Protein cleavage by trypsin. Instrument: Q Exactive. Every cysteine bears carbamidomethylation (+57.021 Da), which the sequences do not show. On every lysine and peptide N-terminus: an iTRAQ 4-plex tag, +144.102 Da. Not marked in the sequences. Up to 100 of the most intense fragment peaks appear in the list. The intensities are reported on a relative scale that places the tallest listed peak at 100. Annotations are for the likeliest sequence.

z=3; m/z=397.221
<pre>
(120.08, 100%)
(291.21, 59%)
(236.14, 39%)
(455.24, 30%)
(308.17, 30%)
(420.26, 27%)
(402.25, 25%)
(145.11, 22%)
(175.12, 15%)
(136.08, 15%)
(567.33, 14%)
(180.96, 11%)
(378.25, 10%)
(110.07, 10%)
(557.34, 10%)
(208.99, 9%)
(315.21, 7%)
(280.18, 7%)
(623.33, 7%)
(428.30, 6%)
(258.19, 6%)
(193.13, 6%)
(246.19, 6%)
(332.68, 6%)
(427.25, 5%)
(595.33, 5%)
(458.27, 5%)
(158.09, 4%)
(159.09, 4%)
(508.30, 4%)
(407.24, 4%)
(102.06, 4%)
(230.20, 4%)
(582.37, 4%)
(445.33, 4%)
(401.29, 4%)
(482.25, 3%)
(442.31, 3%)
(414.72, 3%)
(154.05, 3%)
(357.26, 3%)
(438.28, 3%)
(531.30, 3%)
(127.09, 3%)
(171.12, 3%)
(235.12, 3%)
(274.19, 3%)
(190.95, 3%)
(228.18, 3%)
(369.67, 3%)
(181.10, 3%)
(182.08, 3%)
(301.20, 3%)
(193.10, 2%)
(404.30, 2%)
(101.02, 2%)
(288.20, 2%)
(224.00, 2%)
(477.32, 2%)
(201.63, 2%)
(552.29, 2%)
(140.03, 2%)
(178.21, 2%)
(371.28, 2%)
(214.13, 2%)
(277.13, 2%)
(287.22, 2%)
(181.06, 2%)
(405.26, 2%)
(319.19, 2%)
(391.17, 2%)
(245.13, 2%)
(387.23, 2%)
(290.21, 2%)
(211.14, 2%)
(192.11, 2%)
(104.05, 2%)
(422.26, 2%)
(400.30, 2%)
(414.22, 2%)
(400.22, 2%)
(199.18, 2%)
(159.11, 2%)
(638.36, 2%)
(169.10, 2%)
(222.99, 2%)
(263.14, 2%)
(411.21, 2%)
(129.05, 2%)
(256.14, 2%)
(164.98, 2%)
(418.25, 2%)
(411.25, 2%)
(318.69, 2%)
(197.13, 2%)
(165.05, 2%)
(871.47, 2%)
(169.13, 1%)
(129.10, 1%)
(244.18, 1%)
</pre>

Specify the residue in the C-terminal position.
That is lysine (K).

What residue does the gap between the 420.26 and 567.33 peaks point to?
Spacing 147.07 -> phenylalanine (F), residue mass 147.07.

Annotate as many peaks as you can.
[(291.21, "y1"), (420.26, "y2"), (567.33, "y3"), (638.36, "y4"), (308.17, "b1"), (455.24, "b2"), (552.29, "b3"), (623.33, "b4"), (274.19, "y1-NH3"), (402.25, "y2-H2O"), (201.63, "y2-H2O^2+"), (280.18, "a1"), (427.25, "a2"), (595.33, "p^2+"), (169.10, "int. PA"), (245.13, "int. FP"), (102.06, "imm(E)"), (120.08, "imm(F)"), (136.08, "imm(Y)"), (145.11, "intact tag")]

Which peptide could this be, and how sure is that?
YFPAFEK
P(correct): 99%

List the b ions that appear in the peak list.
b1, b2, b3 and b4.

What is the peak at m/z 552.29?
For m/z 552.29, the assignment is b3: the first 3 residues (YFP), charge 1+.

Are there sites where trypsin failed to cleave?
None were missed.

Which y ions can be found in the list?
y1, y2, y3 and y4.